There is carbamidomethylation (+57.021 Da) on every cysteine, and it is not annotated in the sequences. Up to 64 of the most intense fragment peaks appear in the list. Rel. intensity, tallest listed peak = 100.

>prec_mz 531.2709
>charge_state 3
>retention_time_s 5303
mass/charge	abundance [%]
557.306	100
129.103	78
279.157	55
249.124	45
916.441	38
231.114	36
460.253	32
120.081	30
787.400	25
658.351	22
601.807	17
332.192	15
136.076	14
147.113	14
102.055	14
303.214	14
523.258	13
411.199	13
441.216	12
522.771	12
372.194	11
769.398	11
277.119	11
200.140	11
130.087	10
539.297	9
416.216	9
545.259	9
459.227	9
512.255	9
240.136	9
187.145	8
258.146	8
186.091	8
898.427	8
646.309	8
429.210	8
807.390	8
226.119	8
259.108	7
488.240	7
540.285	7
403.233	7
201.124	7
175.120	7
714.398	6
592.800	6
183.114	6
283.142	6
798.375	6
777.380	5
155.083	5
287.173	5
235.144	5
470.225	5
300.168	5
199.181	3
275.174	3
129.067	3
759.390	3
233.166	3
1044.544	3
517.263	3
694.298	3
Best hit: EFLSAKEETPGAGQK (confident, 99%)
Mods: none
Matched intensity: 74%
Bond coverage: 12 of 14
Protein: Equilibrative nucleobase transporter 1 (SLC43A3, Q8NBI5)
Residues: 250-264
Precursor neutral mass: 1590.791 Da
Marked peaks:
102.055  a1+
120.081  immonium F
129.067  internal GA
129.103  y1-H2O+
130.087  y1-NH3+
147.113  y1+
155.083  internal PG
183.114  internal LS-H2O
200.140  internal AK
201.124  internal LS
226.119  internal PGA
249.124  a2+
258.146  y2-NH3+
259.108  b2-H2O+
275.174  y2+
277.119  b2+
279.157  y6++
283.142  internal PGAG
287.173  internal SAK
332.192  y3+
372.194  b3-H2O+
403.233  y4+
411.199  internal PGAGQ
416.216  internal SAKE
459.227  b4-H2O+
460.253  y5+
488.240  internal KEET
522.771  y10++
540.285  y6-NH3+
557.306  y6+
592.800  y12-H2O++
601.807  y12++
658.351  y7+
787.400  y8+
898.427  y9-H2O+
916.441  y9+
1044.544  y10+

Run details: Sampled organism(s): Homo sapiens. The sample: material: cell line; strain: PEO1. The enzyme used for digestion was trypsin. Dissociation method: HCD.